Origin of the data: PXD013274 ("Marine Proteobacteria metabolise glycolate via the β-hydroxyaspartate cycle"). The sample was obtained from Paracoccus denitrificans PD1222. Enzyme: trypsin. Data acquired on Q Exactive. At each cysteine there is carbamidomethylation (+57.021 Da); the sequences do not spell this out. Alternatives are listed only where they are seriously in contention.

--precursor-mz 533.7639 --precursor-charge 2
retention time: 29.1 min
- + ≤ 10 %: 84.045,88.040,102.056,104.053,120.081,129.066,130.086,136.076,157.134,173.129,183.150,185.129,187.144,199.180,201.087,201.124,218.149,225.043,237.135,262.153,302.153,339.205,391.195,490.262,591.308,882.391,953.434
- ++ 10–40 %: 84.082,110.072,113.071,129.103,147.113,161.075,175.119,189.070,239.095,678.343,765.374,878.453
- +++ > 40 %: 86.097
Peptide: GMLSSTVESR (firm, 99%)
PTMs: none; Elemental formula: C42H75N13O17S; Matched intensity: 58%; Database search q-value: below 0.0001; Protein: DNA (cytosine-5-)-methyltransferase (Pden_2061, A1B3Q9); Protein positions: 182-191; Precursor neutral mass: 1065.513 Da; Order not shown by the fragments: G1-M2
Ions assigned:
84.045: imm. E-H2O
86.097: imm. L/I
102.056: imm. E
104.053: imm. M
161.075: a2
173.129: internal-LS-CO
175.119: y1
189.070: b2
201.124: internal-LS
262.153: y2
302.153: b3
391.195: y3
490.262: y4
591.308: y5
678.343: y6
765.374: y7
878.453: y8